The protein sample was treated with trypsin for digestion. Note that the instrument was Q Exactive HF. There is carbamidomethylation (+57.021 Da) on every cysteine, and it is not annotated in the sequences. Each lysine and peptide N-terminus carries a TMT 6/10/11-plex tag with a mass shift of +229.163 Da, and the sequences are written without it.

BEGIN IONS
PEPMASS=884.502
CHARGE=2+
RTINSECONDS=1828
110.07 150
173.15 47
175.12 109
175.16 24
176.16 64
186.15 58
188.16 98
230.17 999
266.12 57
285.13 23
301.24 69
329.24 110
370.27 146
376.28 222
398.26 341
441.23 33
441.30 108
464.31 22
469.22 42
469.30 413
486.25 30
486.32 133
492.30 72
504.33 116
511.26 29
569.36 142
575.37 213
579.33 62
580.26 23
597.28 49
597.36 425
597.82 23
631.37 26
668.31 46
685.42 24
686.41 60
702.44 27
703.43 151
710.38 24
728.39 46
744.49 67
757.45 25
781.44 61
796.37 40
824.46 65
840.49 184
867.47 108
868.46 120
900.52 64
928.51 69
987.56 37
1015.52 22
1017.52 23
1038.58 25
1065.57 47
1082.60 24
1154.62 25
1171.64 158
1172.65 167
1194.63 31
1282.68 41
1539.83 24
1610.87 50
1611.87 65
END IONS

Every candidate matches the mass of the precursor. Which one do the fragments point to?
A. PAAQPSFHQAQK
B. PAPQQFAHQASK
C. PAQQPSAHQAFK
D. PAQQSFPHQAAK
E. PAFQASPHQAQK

PAAQPSFHQAQK (A).

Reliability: secure
Fragment ions:
* 110.07 = immonium H
* 230.17 = cleaved tag
* 266.12 = internal HQ
* 285.13 = internal FH
* 370.27 = a2
* 376.28 = y1
* 398.26 = b2
* 441.30 = a3
* 469.22 = internal PSFH
* 469.30 = b3
* 486.32 = y2-H2O
* 504.33 = y2
* 569.36 = a4
* 575.37 = y3
* 597.28 = internal PSFHQ
* 597.36 = b4
* 668.31 = internal PSFHQA
* 685.42 = y4-H2O
* 686.41 = y4-NH3
* 703.43 = y4
* 781.44 = b6
* 840.49 = y5
* 900.52 = a7
* 928.51 = b7
* 987.56 = y6
* 1065.57 = b8
* 1154.62 = y8-NH3
* 1171.64 = y8
* 1172.65 = y8 13C
* 1282.68 = y9-NH3